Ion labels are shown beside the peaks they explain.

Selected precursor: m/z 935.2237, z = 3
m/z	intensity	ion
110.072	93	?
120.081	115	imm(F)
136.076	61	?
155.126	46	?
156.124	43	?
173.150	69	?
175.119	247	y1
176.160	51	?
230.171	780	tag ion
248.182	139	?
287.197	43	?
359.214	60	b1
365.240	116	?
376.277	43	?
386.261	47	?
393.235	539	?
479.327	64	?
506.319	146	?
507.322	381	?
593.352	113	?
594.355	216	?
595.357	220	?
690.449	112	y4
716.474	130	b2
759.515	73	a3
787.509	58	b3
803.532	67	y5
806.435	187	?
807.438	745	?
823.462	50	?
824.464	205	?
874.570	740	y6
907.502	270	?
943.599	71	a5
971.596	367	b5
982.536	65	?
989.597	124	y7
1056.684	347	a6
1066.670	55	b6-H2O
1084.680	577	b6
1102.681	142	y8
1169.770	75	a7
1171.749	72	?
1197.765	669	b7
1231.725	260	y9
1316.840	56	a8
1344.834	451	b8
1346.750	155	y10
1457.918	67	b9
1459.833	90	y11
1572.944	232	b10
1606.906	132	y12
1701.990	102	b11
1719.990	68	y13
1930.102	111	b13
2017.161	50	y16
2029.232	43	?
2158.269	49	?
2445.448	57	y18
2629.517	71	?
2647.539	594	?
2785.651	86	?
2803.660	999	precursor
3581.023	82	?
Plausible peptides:
* [+229.1629]-EK[+229.1629]APSIIFIDELDAIGTK[+229.1629]R, probability 0.99
Chemical formula: C119[13C]12H218N27[15N]3O36; Error: +1.0 ppm; Bond coverage: 15 of 18; Observed mass: 2802.649 Da

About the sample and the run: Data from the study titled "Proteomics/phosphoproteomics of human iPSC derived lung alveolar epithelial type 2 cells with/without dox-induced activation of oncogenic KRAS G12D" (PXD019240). Taxonomy: Homo sapiens. Experimental condition: strain: iPSC line with NKX2-1 GFP and SFTPC tdTomato reporters; material: iPSC-derived alveolar epithelial type 2 cells; genotype: doxycycline-inducible KRAS G12D in AAVS1; extract: whole proteome; tmt mix: doxycycline vs vehicle. Digestion: trypsin. Measured on Q Exactive HF-X. Fragment m/z values are singly charged equivalents where a charge could be assigned, and as recorded otherwise.